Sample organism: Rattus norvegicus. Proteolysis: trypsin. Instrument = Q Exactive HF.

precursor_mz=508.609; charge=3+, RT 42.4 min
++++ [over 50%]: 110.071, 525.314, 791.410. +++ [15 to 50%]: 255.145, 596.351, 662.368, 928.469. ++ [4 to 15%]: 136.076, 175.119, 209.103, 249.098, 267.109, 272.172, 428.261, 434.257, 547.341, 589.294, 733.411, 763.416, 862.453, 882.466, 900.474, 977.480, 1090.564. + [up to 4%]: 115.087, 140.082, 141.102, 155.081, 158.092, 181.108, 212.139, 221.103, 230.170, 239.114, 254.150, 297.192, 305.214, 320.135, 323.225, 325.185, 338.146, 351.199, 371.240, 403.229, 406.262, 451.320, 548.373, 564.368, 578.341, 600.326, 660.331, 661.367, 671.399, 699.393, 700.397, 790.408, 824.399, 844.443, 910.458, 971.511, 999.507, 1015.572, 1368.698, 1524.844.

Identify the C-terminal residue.
That is arginine (R).

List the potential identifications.
[TMTpro]-EIDEHAPGVPR
Match probability: 0.99

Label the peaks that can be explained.
110.071	immonium H
155.081	PG internal
158.092	y1-NH3+
175.119	y1+
181.108	HA-CO internal
209.103	HA internal
239.114	EH-CO internal
249.098	EH-H2O internal
254.150	PGV internal
255.145	y2-NH3+
267.109	EH internal
272.172	y2+
305.214	cleaved tag
320.135	EHA-H2O internal
325.185	APGV internal
338.146	EHA internal
351.199	PGVP internal
371.240	y3+
406.262	a1+
428.261	y4+
434.257	b1+
525.314	y5+
547.341	b2+
596.351	y6+
662.368	b3+
733.411	y7+
763.416	a4+
791.410	b4+
844.443	y8-H2O+
862.453	y8+
900.474	a5+
910.458	b5-H2O+
928.469	b5+
971.511	a6+
977.480	y9+
999.507	b6+
1090.564	y10+

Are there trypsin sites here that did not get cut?
It has none.

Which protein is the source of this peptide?
small monomeric GTPase (Rab40c, Q6Y2E6), residues 111 to 121.